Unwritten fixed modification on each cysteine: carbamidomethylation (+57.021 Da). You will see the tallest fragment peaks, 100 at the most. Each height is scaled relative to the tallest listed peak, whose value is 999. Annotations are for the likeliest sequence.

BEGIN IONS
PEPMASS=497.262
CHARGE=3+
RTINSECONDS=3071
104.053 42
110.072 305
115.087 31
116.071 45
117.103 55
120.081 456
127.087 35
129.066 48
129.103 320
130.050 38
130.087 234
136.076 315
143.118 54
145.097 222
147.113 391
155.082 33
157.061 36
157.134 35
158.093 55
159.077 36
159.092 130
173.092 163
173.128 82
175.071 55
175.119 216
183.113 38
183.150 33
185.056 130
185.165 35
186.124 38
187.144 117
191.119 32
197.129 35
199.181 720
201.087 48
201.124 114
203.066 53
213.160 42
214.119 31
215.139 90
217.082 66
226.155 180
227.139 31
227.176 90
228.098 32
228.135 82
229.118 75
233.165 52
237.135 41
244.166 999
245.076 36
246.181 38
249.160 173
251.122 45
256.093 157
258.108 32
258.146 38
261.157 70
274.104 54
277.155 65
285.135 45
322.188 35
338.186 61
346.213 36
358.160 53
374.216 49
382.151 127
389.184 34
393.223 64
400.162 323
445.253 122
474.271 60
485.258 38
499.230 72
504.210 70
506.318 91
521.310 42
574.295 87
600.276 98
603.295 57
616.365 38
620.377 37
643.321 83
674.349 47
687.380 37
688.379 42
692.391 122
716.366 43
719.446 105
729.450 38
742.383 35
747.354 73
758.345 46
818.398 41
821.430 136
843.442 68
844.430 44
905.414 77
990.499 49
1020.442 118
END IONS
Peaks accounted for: [(147.113, "y1 +K"), (244.166, "y2 +P"), (643.321, "y5 +HFD"), (742.383, "y6 +V"), (843.442, "y7 +T"), (990.499, "y8 +F"), (227.176, "b2 +LI"), (129.103, "y1-H2O"), (130.087, "y1-NH3"), (226.155, "y2-H2O"), (227.139, "y2-NH3"), (199.181, "a2"), (256.093, "internal-DSA-H2O"), (274.104, "internal-DSA"), (400.162, "internal-HFD"), (499.230, "internal-VHFD"), (110.072, "imm(H)"), (120.081, "imm(F)")]
Ranked matches:
  LIDSAFTVHFDPK	high, 99%
Chemical formula: C70H104N16O20
Backbone bonds with an ion: 7 of 12
Observed mass: 1488.764 Da
Stretches of unproven order: D3-A5, H9-D11
Apparently also in the isolation window: IDEITVELEAAQR [z=3] - y1 175.119, b2 229.118, b3 358.160, y3 374.216, y4 445.253, y5 574.295, y6 687.380

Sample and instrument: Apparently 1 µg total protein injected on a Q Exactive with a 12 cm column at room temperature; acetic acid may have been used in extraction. For digestion, trypsin was used. MS/MS fragmentation: HCD.